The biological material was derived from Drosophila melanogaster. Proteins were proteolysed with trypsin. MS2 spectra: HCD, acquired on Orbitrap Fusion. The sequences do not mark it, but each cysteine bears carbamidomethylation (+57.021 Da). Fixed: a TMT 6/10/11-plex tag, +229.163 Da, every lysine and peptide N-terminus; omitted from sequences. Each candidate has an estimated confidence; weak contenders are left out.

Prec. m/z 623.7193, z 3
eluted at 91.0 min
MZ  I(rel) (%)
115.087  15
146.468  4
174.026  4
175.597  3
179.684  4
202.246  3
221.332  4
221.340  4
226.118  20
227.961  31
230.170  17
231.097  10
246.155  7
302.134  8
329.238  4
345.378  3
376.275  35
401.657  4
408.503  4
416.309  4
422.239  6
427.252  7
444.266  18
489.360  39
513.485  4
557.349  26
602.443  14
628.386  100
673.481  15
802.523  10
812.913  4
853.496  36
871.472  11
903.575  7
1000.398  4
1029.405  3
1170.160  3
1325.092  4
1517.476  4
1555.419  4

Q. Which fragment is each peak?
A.
internal-PQ: 226.118
whole tag: 230.170
internal-TE: 231.097
internal-TEA: 302.134
b1: 329.238
y1: 376.275
internal-EALL: 427.252
b2: 444.266
y2: 489.360
b3: 557.349
y3: 602.443
b4: 628.386
y4: 673.481
y5: 802.523
b6: 853.496
y6: 903.575

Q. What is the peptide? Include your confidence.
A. VDIAPQITEALLK - firm

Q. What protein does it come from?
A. Protein mini spindles (msps, Q9VEZ3), residues 855 to 867; the same sequence is also encoded elsewhere (other genes: 1).